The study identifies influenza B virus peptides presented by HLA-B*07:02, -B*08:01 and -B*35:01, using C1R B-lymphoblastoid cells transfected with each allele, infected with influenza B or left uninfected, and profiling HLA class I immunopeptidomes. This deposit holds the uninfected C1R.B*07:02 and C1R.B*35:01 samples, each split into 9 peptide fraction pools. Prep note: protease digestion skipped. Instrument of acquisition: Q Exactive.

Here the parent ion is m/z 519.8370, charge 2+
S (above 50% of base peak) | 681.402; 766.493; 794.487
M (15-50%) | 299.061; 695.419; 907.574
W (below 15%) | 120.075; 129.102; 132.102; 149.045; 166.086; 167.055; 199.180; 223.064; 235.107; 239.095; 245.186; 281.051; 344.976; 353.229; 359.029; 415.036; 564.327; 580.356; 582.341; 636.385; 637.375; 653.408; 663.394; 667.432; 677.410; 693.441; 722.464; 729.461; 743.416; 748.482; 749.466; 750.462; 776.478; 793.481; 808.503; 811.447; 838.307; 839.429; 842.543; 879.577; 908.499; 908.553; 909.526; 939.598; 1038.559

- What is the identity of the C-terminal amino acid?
  Residue: leucine or isoleucine (L/I).

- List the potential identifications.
  VPRINTLIL
Estimated confidence: near certain, 99%
Lower-ranked matches: -

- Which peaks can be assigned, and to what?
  [(132.102, "y1"), (245.186, "y2"), (353.229, "b3"), (580.356, "b5"), (653.408, "a6"), (663.394, "b6-H2O"), (681.402, "b6"), (695.419, "int. PRINTL"), (766.493, "a7"), (776.478, "b7-H2O"), (794.487, "b7"), (842.543, "y7"), (879.577, "a8"), (907.574, "b8"), (939.598, "y8")]